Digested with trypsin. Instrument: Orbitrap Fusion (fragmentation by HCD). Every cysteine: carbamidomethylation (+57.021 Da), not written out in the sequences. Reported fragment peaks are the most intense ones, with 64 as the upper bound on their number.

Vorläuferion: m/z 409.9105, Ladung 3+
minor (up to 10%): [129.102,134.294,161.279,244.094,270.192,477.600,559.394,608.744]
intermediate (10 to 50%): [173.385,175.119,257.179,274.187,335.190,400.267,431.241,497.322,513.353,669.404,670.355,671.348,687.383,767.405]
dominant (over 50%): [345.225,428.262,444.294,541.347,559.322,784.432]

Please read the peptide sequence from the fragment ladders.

The neutral mass calculated from the precursor m/z 409.9105 and charge 3+ is 1226.710 Da.

From a start of water plus a proton (19.018), the y ions read from the C-terminal end:
y1 175.119: +156.101 = R
y2 274.187: +99.068 = V
y3 345.225: +71.038 = A
y4 444.294: +99.069 = V
y5 559.322: +115.028 = D
y6 687.383: +128.061 = Q
Between the last y ion and the whole peptide (MH+): 540.33 = an unassigned stretch

b ladder, read from the N-terminal end, beginning with a proton (1.007):
b2 270.192: +269.185 = tentatively L/I + R, order unknown
b4 428.262: +158.070 = tentatively A + S, or G + T, order unknown
b5 541.347: +113.085 = L/I
b6 669.404: +128.057 = Q
b7 784.432: +115.028 = D

Partial sequence: [269.185 Da][158.070 Da]LQDVAVR. L stands for leucine or isoleucine, which have the same mass.

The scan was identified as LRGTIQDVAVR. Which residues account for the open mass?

269.185: LR, 269.185 by calculation
158.070: GT, 158.069 by calculation
The whole peptide comes to 1226.710 Da, against 1226.710 measured.

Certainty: 99%
Assignments: 559.322 [y5+], 345.225 [y3+], 541.347 [b5+], 428.262 [b4+], 784.432 [b7+], 444.294 [y4+], 513.353 [a5+], 670.355 [y6-NH3+], 175.119 [y1+], 687.383 [y6+], 669.404 [b6+], 767.405 [b7-NH3+], 274.187 [y2+], 335.190 [y6-H2O++], 400.267 [a4+], 270.192 [b2+], 244.094 [QD internal]